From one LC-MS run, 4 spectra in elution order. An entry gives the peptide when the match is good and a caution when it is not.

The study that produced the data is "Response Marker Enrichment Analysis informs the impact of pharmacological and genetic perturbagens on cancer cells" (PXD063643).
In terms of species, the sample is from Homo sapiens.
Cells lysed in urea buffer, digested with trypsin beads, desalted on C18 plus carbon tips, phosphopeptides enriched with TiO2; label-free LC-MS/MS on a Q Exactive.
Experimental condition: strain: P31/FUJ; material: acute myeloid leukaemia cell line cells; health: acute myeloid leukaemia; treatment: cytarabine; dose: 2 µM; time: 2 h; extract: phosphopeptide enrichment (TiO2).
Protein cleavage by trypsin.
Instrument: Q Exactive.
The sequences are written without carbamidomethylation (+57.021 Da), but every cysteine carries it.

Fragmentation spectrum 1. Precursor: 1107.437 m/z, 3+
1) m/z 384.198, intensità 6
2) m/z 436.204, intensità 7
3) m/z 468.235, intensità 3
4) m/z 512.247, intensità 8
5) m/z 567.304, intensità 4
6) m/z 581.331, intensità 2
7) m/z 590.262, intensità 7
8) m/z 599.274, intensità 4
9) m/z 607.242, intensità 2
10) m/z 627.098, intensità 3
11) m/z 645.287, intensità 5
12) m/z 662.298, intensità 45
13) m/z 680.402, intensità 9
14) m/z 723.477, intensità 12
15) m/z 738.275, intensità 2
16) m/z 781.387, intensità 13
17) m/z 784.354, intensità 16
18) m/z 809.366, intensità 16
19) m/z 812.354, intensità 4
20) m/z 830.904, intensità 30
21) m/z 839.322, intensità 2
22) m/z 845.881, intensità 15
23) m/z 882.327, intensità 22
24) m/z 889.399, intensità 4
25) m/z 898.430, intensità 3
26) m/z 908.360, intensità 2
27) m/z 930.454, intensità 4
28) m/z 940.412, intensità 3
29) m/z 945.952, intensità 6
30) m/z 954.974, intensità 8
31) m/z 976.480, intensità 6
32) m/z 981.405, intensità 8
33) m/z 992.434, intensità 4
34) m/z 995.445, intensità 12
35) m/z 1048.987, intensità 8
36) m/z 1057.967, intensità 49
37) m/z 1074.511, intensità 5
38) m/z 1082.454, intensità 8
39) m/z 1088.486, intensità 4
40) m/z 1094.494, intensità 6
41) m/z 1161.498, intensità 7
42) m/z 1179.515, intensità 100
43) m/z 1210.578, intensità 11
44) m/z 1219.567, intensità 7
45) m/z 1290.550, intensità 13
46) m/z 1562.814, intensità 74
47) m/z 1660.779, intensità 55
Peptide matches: {"TDSFSSMTSDS[+79.9663]DTTSPTGQQPSDAFPEDSSK": "15%", "TDSFSSMTS[+79.9663]DSDTTSPTGQQPSDAFPEDSSK": "15%", "TDSFS[+79.9663]SMTSDSDTTSPTGQQPSDAFPEDSSK": "10%", "TDSFSS[+79.9663]MTSDSDTTSPTGQQPSDAFPEDSSK": "10%"}
Labelled peaks (best match):
1) m/z 384.198, intensità 6 <n/a>
2) m/z 436.204, intensità 7 <y4+>
3) m/z 468.235, intensità 3 <n/a>
4) m/z 512.247, intensità 8 <int(PTGQQ)>
5) m/z 567.304, intensità 4 <n/a>
6) m/z 581.331, intensità 2 <n/a>
7) m/z 590.262, intensità 7 <y11++>
8) m/z 599.274, intensità 4 <n/a>
9) m/z 607.242, intensità 2 <n/a>
10) m/z 627.098, intensità 3 <n/a>
11) m/z 645.287, intensità 5 <y12-H2O++>
12) m/z 662.298, intensità 45 <y6+>
13) m/z 680.402, intensità 9 <n/a>
14) m/z 723.477, intensità 12 <n/a>
15) m/z 738.275, intensità 2 <b7-H2O+>
16) m/z 781.387, intensità 13 <n/a>
17) m/z 784.354, intensità 16 <n/a>
18) m/z 809.366, intensità 16 <y7+>
19) m/z 812.354, intensità 4 <n/a>
20) m/z 830.904, intensità 30 <n/a>
21) m/z 839.322, intensità 2 <b8-H2O+>
22) m/z 845.881, intensità 15 <y16++>
23) m/z 882.327, intensità 22 <n/a>
24) m/z 889.399, intensità 4 <y17++>
25) m/z 898.430, intensità 3 <n/a>
26) m/z 908.360, intensità 2 <n/a>
27) m/z 930.454, intensità 4 <n/a>
28) m/z 940.412, intensità 3 <n/a>
29) m/z 945.952, intensità 6 <n/a>
30) m/z 954.974, intensità 8 <n/a>
31) m/z 976.480, intensità 6 <n/a>
32) m/z 981.405, intensità 8 <n/a>
33) m/z 992.434, intensità 4 <n/a>
34) m/z 995.445, intensità 12 <n/a>
35) m/z 1048.987, intensità 8 <n/a>
36) m/z 1057.967, intensità 49 <n/a>
37) m/z 1074.511, intensità 5 <n/a>
38) m/z 1082.454, intensità 8 <y10+>
39) m/z 1088.486, intensità 4 <n/a>
40) m/z 1094.494, intensità 6 <n/a>
41) m/z 1161.498, intensità 7 <y11-H2O+>
42) m/z 1179.515, intensità 100 <y11+>
43) m/z 1210.578, intensità 11 <n/a>
44) m/z 1219.567, intensità 7 <n/a>
45) m/z 1290.550, intensità 13 <y12-NH3+>
46) m/z 1562.814, intensità 74 <n/a>
47) m/z 1660.779, intensità 55 <n/a>

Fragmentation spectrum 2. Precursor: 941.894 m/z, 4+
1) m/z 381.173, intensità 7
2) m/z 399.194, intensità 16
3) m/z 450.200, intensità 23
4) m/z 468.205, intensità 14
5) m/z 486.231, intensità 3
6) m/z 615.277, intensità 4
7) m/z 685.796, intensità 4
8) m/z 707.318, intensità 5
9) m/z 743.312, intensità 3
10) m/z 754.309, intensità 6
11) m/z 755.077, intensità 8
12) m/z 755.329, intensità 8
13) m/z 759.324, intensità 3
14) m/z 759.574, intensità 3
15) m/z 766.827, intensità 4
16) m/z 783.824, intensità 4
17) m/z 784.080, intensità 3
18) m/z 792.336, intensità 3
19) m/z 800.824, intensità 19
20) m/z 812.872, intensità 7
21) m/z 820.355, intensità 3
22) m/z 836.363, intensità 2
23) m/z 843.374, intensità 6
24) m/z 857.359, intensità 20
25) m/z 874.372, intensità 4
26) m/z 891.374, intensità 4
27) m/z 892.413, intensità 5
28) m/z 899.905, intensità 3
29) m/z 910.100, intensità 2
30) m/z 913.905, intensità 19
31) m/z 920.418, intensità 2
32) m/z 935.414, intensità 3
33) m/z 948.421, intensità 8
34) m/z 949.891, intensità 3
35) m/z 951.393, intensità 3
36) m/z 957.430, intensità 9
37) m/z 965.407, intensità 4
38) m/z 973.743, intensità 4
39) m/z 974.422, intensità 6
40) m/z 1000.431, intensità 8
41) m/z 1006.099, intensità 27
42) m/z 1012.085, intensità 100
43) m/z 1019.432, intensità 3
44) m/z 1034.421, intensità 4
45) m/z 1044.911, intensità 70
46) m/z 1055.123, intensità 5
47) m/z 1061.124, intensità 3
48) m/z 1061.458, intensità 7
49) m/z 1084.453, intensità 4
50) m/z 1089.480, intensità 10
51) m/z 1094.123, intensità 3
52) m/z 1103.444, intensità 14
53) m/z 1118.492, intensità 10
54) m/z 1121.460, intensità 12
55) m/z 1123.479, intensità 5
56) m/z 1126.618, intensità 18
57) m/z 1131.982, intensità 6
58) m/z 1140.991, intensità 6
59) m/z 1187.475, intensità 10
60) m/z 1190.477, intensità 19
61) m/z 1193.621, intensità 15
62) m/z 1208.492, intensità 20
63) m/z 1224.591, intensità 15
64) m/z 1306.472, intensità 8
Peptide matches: {"[-17.0265]-QSVTSFPDADAFHHQVHDDDLLSSS[+79.9663]EEECKDR": "50%", "[-17.0265]-QSVTSFPDADAFHHQVHDDDLLSS[+79.9663]SEEECKDR": "25%", "[-17.0265]-QSVTSFPDADAFHHQVHDDDLLS[+79.9663]SSEEECKDR": "15%"}
Labelled peaks (best match):
1) m/z 381.173, intensità 7 <n/a>
2) m/z 399.194, intensità 16 <b4+>
3) m/z 450.200, intensità 23 <n/a>
4) m/z 468.205, intensità 14 <n/a>
5) m/z 486.231, intensità 3 <n/a>
6) m/z 615.277, intensità 4 <b6-H2O+>
7) m/z 685.796, intensità 4 <n/a>
8) m/z 707.318, intensità 5 <y5+>
9) m/z 743.312, intensità 3 <n/a>
10) m/z 754.309, intensità 6 <n/a>
11) m/z 755.077, intensità 8 <n/a>
12) m/z 755.329, intensità 8 <n/a>
13) m/z 759.324, intensità 3 <n/a>
14) m/z 759.574, intensità 3 <n/a>
15) m/z 766.827, intensità 4 <y12++>
16) m/z 783.824, intensità 4 <n/a>
17) m/z 784.080, intensità 3 <n/a>
18) m/z 792.336, intensità 3 <n/a>
19) m/z 800.824, intensità 19 <n/a>
20) m/z 812.872, intensità 7 <n/a>
21) m/z 820.355, intensità 3 <n/a>
22) m/z 836.363, intensità 2 <y6+>
23) m/z 843.374, intensità 6 <n/a>
24) m/z 857.359, intensità 20 <n/a>
25) m/z 874.372, intensità 4 <n/a>
26) m/z 891.374, intensità 4 <n/a>
27) m/z 892.413, intensità 5 <n/a>
28) m/z 899.905, intensità 3 <n/a>
29) m/z 910.100, intensità 2 <n/a>
30) m/z 913.905, intensità 19 <n/a>
31) m/z 920.418, intensità 2 <n/a>
32) m/z 935.414, intensità 3 <n/a>
33) m/z 948.421, intensità 8 <n/a>
34) m/z 949.891, intensità 3 <n/a>
35) m/z 951.393, intensità 3 <n/a>
36) m/z 957.430, intensità 9 <n/a>
37) m/z 965.407, intensità 4 <y7+>
38) m/z 973.743, intensità 4 <n/a>
39) m/z 974.422, intensità 6 <n/a>
40) m/z 1000.431, intensità 8 <n/a>
41) m/z 1006.099, intensità 27 <n/a>
42) m/z 1012.085, intensità 100 <n/a>
43) m/z 1019.432, intensità 3 <n/a>
44) m/z 1034.421, intensità 4 <y8-H3PO4+>
45) m/z 1044.911, intensità 70 <n/a>
46) m/z 1055.123, intensità 5 <n/a>
47) m/z 1061.124, intensità 3 <n/a>
48) m/z 1061.458, intensità 7 <n/a>
49) m/z 1084.453, intensità 4 <n/a>
50) m/z 1089.480, intensità 10 <n/a>
51) m/z 1094.123, intensità 3 <n/a>
52) m/z 1103.444, intensità 14 <n/a>
53) m/z 1118.492, intensità 10 <n/a>
54) m/z 1121.460, intensità 12 <y18++>
55) m/z 1123.479, intensità 5 <n/a>
56) m/z 1126.618, intensità 18 <n/a>
57) m/z 1131.982, intensità 6 <n/a>
58) m/z 1140.991, intensità 6 <y19-H3PO4++>
59) m/z 1187.475, intensità 10 <n/a>
60) m/z 1190.477, intensità 19 <n/a>
61) m/z 1193.621, intensità 15 <n/a>
62) m/z 1208.492, intensità 20 <y10-H3PO4+>
63) m/z 1224.591, intensità 15 <n/a>
64) m/z 1306.472, intensità 8 <y10+>

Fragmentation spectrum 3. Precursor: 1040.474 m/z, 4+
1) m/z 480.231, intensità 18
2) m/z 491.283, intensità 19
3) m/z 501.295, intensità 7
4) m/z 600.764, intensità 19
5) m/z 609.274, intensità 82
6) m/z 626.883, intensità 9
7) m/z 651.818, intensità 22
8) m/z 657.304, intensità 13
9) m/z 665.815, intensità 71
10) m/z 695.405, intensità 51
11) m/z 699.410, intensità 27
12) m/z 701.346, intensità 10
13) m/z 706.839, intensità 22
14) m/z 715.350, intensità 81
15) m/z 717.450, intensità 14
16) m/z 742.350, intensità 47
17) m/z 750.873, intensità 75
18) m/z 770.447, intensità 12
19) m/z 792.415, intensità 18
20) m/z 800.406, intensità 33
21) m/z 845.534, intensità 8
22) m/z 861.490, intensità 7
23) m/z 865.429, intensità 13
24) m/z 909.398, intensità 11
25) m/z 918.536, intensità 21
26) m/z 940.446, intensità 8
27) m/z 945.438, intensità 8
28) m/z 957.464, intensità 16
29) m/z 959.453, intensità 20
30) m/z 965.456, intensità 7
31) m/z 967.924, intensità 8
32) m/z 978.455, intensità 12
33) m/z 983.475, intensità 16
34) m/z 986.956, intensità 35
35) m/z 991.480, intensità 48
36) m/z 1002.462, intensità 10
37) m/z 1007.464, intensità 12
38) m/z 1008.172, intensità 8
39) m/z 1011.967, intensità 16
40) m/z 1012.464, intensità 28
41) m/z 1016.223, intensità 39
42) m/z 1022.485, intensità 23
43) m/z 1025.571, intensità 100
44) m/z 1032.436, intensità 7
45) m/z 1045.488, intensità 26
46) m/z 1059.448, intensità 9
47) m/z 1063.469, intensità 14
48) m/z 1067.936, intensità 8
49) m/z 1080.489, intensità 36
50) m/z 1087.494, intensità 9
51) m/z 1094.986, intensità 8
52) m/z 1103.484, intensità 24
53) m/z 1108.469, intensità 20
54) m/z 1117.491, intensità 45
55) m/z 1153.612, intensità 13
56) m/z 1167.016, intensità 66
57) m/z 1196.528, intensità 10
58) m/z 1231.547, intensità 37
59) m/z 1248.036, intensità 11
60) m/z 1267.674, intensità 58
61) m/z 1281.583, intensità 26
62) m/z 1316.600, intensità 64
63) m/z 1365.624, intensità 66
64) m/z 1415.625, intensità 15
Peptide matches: {"CGSGPVHISGQHLVAVEEDAES[+79.9663]EDEEEEDVKLLSISGK": "90%"}
Elemental formula: C170H273N46O71PS
Residues the ladder does not order: C1-Q11, E17-D19, E21-V30, S34-K38
Labelled peaks:
1) m/z 480.231, intensità 18 <n/a>
2) m/z 491.283, intensità 19 <y5+>
3) m/z 501.295, intensità 7 <n/a>
4) m/z 600.764, intensità 19 <b12-NH3++>
5) m/z 609.274, intensità 82 <b12++>
6) m/z 626.883, intensità 9 <n/a>
7) m/z 651.818, intensità 22 <n/a>
8) m/z 657.304, intensità 13 <b13-NH3++>
9) m/z 665.815, intensità 71 <b13++>
10) m/z 695.405, intensità 51 <n/a>
11) m/z 699.410, intensità 27 <n/a>
12) m/z 701.346, intensità 10 <n/a>
13) m/z 706.839, intensità 22 <b14-NH3++>
14) m/z 715.350, intensità 81 <b14++>
15) m/z 717.450, intensità 14 <y7+>
16) m/z 742.350, intensità 47 <b15-NH3++>
17) m/z 750.873, intensità 75 <b15++>
18) m/z 770.447, intensità 12 <n/a>
19) m/z 792.415, intensità 18 <n/a>
20) m/z 800.406, intensità 33 <b16++>
21) m/z 845.534, intensità 8 <y8+>
22) m/z 861.490, intensità 7 <n/a>
23) m/z 865.429, intensità 13 <n/a>
24) m/z 909.398, intensità 11 <n/a>
25) m/z 918.536, intensità 21 <n/a>
26) m/z 940.446, intensità 8 <n/a>
27) m/z 945.438, intensità 8 <n/a>
28) m/z 957.464, intensità 16 <n/a>
29) m/z 959.453, intensità 20 <n/a>
30) m/z 965.456, intensità 7 <n/a>
31) m/z 967.924, intensità 8 <n/a>
32) m/z 978.455, intensità 12 <b19-NH3++>
33) m/z 983.475, intensità 16 <n/a>
34) m/z 986.956, intensità 35 <b19++>
35) m/z 991.480, intensità 48 <n/a>
36) m/z 1002.462, intensità 10 <n/a>
37) m/z 1007.464, intensità 12 <n/a>
38) m/z 1008.172, intensità 8 <n/a>
39) m/z 1011.967, intensità 16 <n/a>
40) m/z 1012.464, intensità 28 <n/a>
41) m/z 1016.223, intensità 39 <n/a>
42) m/z 1022.485, intensità 23 <b20++>
43) m/z 1025.571, intensità 100 <n/a>
44) m/z 1032.436, intensità 7 <n/a>
45) m/z 1045.488, intensità 26 <n/a>
46) m/z 1059.448, intensità 9 <n/a>
47) m/z 1063.469, intensità 14 <b11-NH3+>
48) m/z 1067.936, intensità 8 <n/a>
49) m/z 1080.489, intensità 36 <b11+>
50) m/z 1087.494, intensità 9 <n/a>
51) m/z 1094.986, intensità 8 <n/a>
52) m/z 1103.484, intensità 24 <n/a>
53) m/z 1108.469, intensità 20 <n/a>
54) m/z 1117.491, intensità 45 <n/a>
55) m/z 1153.612, intensità 13 <n/a>
56) m/z 1167.016, intensità 66 <y21-H3PO4++>
57) m/z 1196.528, intensità 10 <n/a>
58) m/z 1231.547, intensità 37 <y22-H3PO4++>
59) m/z 1248.036, intensità 11 <n/a>
60) m/z 1267.674, intensità 58 <n/a>
61) m/z 1281.583, intensità 26 <n/a>
62) m/z 1316.600, intensità 64 <y24-H3PO4++>
63) m/z 1365.624, intensità 66 <n/a>
64) m/z 1415.625, intensità 15 <n/a>

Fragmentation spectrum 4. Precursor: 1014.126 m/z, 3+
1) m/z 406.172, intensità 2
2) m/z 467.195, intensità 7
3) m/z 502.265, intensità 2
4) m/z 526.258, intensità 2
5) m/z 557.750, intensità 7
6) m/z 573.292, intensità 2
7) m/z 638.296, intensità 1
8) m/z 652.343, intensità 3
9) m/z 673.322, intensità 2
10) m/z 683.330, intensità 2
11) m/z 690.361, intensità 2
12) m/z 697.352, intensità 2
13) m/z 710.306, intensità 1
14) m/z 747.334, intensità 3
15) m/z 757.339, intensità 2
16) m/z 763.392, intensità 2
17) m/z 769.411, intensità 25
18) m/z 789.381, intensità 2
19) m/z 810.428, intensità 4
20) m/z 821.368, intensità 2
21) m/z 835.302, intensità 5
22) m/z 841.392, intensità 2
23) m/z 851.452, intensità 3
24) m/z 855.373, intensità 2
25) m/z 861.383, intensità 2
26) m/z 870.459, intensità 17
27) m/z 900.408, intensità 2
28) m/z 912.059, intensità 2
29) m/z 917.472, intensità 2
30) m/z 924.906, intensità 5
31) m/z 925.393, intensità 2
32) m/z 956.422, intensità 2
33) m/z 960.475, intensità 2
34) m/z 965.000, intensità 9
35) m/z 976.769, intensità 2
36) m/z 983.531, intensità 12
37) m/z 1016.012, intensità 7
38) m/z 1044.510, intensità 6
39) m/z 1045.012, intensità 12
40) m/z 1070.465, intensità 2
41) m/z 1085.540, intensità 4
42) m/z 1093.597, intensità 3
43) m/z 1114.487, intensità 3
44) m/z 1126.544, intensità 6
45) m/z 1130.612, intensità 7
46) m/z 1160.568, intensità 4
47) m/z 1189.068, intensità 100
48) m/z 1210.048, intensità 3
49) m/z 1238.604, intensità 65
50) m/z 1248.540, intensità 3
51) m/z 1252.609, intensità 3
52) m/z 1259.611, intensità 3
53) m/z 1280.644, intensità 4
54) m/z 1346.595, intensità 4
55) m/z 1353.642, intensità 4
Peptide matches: {"ATFM[+15.9949]VGS[+79.9663]YGPRPEEYEFLTPVEEAPK": "90%"}
Elemental formula: C135H199N30O46PS
Residues the ladder does not order: A1-M4, V5-Y8, P10-E16, P20-V21, E22-K26
Labelled peaks:
1) m/z 406.172, intensità 2 <n/a>
2) m/z 467.195, intensità 7 <b4+>
3) m/z 502.265, intensità 2 <b5-CH4SO+>
4) m/z 526.258, intensità 2 <n/a>
5) m/z 557.750, intensità 7 <n/a>
6) m/z 573.292, intensità 2 <y5+>
7) m/z 638.296, intensità 1 <n/a>
8) m/z 652.343, intensità 3 <n/a>
9) m/z 673.322, intensità 2 <n/a>
10) m/z 683.330, intensità 2 <n/a>
11) m/z 690.361, intensità 2 <n/a>
12) m/z 697.352, intensità 2 <n/a>
13) m/z 710.306, intensità 1 <n/a>
14) m/z 747.334, intensità 3 <n/a>
15) m/z 757.339, intensità 2 <n/a>
16) m/z 763.392, intensità 2 <n/a>
17) m/z 769.411, intensità 25 <y7+>
18) m/z 789.381, intensità 2 <n/a>
19) m/z 810.428, intensità 4 <n/a>
20) m/z 821.368, intensità 2 <n/a>
21) m/z 835.302, intensità 5 <n/a>
22) m/z 841.392, intensità 2 <n/a>
23) m/z 851.452, intensità 3 <n/a>
24) m/z 855.373, intensità 2 <b8-H3PO4+>
25) m/z 861.383, intensità 2 <n/a>
26) m/z 870.459, intensità 17 <y8+>
27) m/z 900.408, intensità 2 <n/a>
28) m/z 912.059, intensità 2 <n/a>
29) m/z 917.472, intensità 2 <n/a>
30) m/z 924.906, intensità 5 <n/a>
31) m/z 925.393, intensità 2 <n/a>
32) m/z 956.422, intensità 2 <n/a>
33) m/z 960.475, intensità 2 <n/a>
34) m/z 965.000, intensità 9 <n/a>
35) m/z 976.769, intensità 2 <n/a>
36) m/z 983.531, intensità 12 <y9+>
37) m/z 1016.012, intensità 7 <y17++>
38) m/z 1044.510, intensità 6 <y18++>
39) m/z 1045.012, intensità 12 <y18++ isotope>
40) m/z 1070.465, intensità 2 <n/a>
41) m/z 1085.540, intensità 4 <n/a>
42) m/z 1093.597, intensità 3 <n/a>
43) m/z 1114.487, intensità 3 <n/a>
44) m/z 1126.544, intensità 6 <n/a>
45) m/z 1130.612, intensità 7 <y10+>
46) m/z 1160.568, intensità 4 <y20-H3PO4++>
47) m/z 1189.068, intensità 100 <y21-H3PO4++>
48) m/z 1210.048, intensità 3 <n/a>
49) m/z 1238.604, intensità 65 <y22-H3PO4++>
50) m/z 1248.540, intensità 3 <n/a>
51) m/z 1252.609, intensità 3 <n/a>
52) m/z 1259.611, intensità 3 <n/a>
53) m/z 1280.644, intensità 4 <n/a>
54) m/z 1346.595, intensità 4 <n/a>
55) m/z 1353.642, intensità 4 <n/a>